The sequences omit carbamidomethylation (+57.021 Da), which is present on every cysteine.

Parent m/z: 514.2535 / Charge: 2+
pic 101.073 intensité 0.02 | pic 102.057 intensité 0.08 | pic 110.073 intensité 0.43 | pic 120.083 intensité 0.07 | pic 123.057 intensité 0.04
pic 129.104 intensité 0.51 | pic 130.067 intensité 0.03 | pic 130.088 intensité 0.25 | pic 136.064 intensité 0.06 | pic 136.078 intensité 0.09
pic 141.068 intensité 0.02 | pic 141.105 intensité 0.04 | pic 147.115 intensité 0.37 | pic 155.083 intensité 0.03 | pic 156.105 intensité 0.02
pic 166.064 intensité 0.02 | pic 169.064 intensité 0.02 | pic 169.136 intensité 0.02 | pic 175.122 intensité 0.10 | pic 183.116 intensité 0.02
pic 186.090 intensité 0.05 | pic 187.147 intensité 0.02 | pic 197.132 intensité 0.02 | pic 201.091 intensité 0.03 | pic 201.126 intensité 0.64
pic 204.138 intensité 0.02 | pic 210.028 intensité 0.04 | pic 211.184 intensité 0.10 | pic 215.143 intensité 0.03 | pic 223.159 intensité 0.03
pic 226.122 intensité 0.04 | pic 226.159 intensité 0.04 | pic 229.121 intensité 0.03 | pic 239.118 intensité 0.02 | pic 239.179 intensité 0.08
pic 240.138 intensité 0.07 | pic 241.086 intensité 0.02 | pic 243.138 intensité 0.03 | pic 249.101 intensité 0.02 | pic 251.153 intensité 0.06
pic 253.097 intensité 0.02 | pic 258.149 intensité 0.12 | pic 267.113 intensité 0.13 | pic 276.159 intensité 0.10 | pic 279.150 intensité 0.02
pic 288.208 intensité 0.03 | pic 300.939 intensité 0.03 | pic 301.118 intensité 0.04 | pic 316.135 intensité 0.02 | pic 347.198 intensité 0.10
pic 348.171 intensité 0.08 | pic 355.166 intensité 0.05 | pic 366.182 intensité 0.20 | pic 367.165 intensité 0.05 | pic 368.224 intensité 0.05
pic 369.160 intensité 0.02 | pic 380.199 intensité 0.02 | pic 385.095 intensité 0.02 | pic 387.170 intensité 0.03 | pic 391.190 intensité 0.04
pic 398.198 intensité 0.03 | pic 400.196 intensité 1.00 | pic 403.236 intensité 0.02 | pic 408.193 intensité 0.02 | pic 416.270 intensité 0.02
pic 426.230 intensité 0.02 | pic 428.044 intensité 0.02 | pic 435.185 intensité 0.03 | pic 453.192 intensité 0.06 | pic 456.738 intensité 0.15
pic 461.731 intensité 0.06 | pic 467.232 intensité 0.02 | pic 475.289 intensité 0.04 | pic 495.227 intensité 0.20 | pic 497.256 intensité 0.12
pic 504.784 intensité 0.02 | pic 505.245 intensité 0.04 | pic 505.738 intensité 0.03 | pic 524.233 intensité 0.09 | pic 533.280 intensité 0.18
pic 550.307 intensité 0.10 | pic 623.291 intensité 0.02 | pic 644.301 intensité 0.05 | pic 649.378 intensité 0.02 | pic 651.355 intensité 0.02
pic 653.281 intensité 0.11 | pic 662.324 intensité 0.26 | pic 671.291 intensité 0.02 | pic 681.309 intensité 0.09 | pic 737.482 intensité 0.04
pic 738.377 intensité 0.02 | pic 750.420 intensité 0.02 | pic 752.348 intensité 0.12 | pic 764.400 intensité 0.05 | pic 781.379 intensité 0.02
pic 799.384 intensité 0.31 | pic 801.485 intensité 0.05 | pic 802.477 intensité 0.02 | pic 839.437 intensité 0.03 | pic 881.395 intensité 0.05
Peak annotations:
147.115  y1 +K
276.159  y2 +E
347.198  y3 +A
533.280  y4 +W
662.324  y5 +E
799.384  y6 +H
400.196  y6^2+
456.738  y7^2+ +I
229.121  b2 +DI
366.182  b3 +H
495.227  b4 +E
681.309  b5 +W
752.348  b6 +A
881.395  b7 +E
129.104  y1-18
130.088  y1-17
258.149  y2-18
781.379  y6-18
391.190  y6-18^2+
348.171  b3-18
201.126  a2
467.232  a4
505.245  prec-18^2+
505.738  prec-17^2+
201.091  AE internal
223.159  IH-28 internal
239.118  HE-28 internal
249.101  HE-18 internal
251.153  IH internal
267.113  HE internal
316.135  EW internal
369.160  EWA-18 internal
380.199  IHE internal
387.170  EWA internal
435.185  HEW-18 internal
453.192  HEW internal
524.233  HEWA internal
102.057  imm(E)
110.073  imm(H)
Call: DIHEWAEK [99%]
Modifications: none
Molecular formula: C46H66N12O15
Matched intensity: 71%
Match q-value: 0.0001
Source protein: Transcriptional regulator (arxR, A0A1D2LTY7)
Observed mass: 1026.492 Da
Order taken from the database: none

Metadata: Recorded for this sample: material: bacterial cells; medium: meat simulation medium; time: exponential growth phase. Digested with trypsin. Tandem mass spectra were obtained on Q Exactive HF-X by means of HCD fragmentation.